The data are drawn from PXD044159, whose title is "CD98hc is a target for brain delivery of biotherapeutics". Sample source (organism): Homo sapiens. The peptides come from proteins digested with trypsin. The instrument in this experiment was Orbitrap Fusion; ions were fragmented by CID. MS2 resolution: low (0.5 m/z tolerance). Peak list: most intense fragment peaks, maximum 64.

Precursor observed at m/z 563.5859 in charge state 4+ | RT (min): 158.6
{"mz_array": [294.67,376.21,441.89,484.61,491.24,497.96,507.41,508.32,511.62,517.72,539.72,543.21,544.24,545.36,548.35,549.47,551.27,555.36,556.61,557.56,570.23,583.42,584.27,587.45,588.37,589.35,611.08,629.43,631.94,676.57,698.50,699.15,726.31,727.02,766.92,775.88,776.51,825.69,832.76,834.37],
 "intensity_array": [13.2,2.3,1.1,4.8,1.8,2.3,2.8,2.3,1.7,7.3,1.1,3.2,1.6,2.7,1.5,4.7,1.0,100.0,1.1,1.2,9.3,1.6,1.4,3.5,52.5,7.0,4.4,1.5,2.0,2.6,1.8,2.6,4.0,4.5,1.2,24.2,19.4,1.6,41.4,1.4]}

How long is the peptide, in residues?
Residue count: 18.

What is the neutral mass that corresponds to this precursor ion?
With 1.00728 as the proton mass, (m/z − 1.00728) × 4 = 2250.314 Da.

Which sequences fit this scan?
(+229.16)-AALVGGTTMIIGHVLPDK(+229.16) - 0.99

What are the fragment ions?
y1 376.21, y3 588.37, y3++ 294.67, y7++ 497.96, y9++ 611.08, y10++ 676.57, b13++ 726.31, b14++ 775.88, b15++ 832.76, y3-H2O 570.23, b9-H2O++ 507.41, y3 isotope 589.35

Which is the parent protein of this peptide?
Dihydropyrimidinase-related protein 5 (DPYSL5, Q9BPU6), residues 88 to 105.